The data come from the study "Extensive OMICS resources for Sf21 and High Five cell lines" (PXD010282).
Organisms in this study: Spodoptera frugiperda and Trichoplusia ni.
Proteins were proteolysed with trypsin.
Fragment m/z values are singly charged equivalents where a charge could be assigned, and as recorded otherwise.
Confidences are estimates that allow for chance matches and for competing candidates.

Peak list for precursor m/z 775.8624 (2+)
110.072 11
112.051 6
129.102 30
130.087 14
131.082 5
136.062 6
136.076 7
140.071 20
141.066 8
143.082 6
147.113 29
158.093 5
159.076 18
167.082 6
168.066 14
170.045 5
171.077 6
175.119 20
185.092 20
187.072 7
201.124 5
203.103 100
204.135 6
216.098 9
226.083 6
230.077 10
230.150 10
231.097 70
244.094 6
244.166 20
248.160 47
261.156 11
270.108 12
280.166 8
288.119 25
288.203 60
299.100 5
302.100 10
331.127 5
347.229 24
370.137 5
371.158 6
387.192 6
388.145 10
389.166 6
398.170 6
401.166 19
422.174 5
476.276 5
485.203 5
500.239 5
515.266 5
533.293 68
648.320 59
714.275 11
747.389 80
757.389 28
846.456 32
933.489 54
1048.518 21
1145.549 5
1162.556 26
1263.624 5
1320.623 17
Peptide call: TEGTNDSVVN(deam)GEVTK
How sure: 0.99
Modified residues: deamidation on N10 | Error: -0.3 ppm | Explained intensity: 72% | Backbone bonds with an ion: 13 of 14
Fragment ions: 147.11 = y1 | 248.16 = y2 | 347.23 = y3 | 476.28 = y4 | 533.29 = y5 | 648.32 = y6 | 747.39 = y7 | 846.46 = y8 | 933.49 = y9 | 1048.52 = y10 | 1162.56 = y11 | 1320.62 = y13 | 231.10 = b2 | 288.12 = b3 | 389.17 = b4 | 129.10 = y1-H2O | 130.09 = y1-NH3 | 230.15 = y2-H2O | 270.11 = b3-H2O | 371.16 = b4-H2O | 485.20 = b5-H2O | 203.10 = a2 | 131.08 = GT-CO internal | 141.07 = GT-H2O internal | 159.08 = GT internal | 187.07 = EG internal | 201.12 = VT internal | 216.10 = TN internal | 230.08 = ND internal | 302.10 = N(deam)GE internal | 331.13 = TND internal | 388.15 = GTND internal | 401.17 = VN(deam)GE internal